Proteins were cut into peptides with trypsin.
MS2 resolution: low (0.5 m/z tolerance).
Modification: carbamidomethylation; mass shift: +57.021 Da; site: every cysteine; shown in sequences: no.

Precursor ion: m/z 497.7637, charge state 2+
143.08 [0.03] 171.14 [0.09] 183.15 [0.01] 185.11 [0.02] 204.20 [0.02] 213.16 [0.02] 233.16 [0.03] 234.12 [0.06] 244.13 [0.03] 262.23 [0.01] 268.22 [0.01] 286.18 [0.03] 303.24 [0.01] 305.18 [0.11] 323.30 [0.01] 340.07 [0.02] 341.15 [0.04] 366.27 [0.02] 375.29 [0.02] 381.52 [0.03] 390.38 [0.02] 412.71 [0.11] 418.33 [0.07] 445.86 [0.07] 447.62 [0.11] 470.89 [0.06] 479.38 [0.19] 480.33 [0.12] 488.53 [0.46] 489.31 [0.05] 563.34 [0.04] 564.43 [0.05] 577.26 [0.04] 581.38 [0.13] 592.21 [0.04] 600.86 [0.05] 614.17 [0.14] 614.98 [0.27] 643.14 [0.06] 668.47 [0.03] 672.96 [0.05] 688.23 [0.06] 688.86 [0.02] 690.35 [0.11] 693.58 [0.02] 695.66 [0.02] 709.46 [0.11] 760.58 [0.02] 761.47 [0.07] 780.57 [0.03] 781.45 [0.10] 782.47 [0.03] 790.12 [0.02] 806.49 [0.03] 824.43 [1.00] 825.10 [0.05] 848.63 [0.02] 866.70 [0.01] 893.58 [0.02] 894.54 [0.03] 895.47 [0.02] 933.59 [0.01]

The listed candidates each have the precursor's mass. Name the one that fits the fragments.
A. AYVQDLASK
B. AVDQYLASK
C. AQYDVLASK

B fits best. Matched b and y ions by option: 8 for A, 13 for B and 7 for C.

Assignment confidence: 99%
Marked peaks: 824.43 (y7+), 488.53 (p-H2O++), 581.38 (y5+), 305.18 (y3+), 412.71 (y7++), 690.35 (b6+), 709.46 (y6+), 171.14 (b2+), 418.33 (y4+), 761.47 (b7+), 234.12 (y2+), 563.34 (y5-H2O+), 577.26 (b5+), 286.18 (b3+), 143.08 (a2+), 806.49 (y7-H2O+)